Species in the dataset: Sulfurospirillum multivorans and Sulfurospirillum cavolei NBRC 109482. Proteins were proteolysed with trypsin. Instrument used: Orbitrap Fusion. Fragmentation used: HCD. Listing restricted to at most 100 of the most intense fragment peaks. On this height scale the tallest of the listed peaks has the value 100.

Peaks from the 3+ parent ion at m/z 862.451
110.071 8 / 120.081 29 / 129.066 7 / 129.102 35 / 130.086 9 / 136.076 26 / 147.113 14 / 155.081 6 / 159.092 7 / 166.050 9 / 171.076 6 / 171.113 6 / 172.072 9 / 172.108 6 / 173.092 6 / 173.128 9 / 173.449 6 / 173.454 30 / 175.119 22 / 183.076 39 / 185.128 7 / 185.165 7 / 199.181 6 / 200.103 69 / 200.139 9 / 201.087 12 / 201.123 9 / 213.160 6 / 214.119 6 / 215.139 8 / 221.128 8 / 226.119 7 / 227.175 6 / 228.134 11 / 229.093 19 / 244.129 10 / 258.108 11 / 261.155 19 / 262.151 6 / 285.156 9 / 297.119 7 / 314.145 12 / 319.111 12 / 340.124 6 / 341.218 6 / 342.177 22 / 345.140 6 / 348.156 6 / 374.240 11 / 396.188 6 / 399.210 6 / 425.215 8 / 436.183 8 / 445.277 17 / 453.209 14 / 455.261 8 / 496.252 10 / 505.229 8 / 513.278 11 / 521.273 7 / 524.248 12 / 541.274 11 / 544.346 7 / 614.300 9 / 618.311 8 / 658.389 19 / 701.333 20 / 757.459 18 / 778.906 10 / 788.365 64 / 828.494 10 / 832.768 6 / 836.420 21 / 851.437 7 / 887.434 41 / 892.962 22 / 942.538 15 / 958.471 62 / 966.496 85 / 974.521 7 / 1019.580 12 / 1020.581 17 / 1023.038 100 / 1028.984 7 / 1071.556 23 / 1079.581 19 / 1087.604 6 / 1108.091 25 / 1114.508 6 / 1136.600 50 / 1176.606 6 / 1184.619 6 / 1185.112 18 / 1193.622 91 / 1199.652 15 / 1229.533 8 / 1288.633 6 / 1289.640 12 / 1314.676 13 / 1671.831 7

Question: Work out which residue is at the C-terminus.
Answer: Arginine (R)

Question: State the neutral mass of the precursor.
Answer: By the relation M = (m/z − 1.00728) × 3, M is 2584.331 Da.

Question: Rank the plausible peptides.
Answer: AQNGGIIFIDEIDKIAVSSSQSHR
Est. probability: 0.99
Other possibilities: none found

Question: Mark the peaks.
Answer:
110.071	imm. H
120.081	imm. F
171.113	internal GI
172.072	internal NG
172.108	a2
175.119	y1
183.076	b2-NH3
185.128	internal IA
199.181	internal II-CO
200.103	b2
227.175	internal II
228.134	internal GGI
229.093	internal NGG
244.129	internal DK
297.119	b3-NH3
314.145	b3
341.218	internal GGII
342.177	internal NGGI
399.210	y3
505.229	internal FIDE
513.278	a6
524.248	b6-NH3
541.274	b6
614.300	y5
701.333	y6
778.906	y14^2
788.365	y7
836.420	y15^2
887.434	y8
892.962	y16^2
958.471	y9
966.496	y17^2
1023.038	y18^2
1071.556	y10
1079.581	y19^2
1108.091	y20^2
1136.600	y21^2
1184.619	y22-H2O^2
1185.112	y22-NH3^2
1193.622	y22^2
1199.652	y11
1314.676	y12
1671.831	y15

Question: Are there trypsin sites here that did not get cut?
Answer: Count: 1. Location: after K14.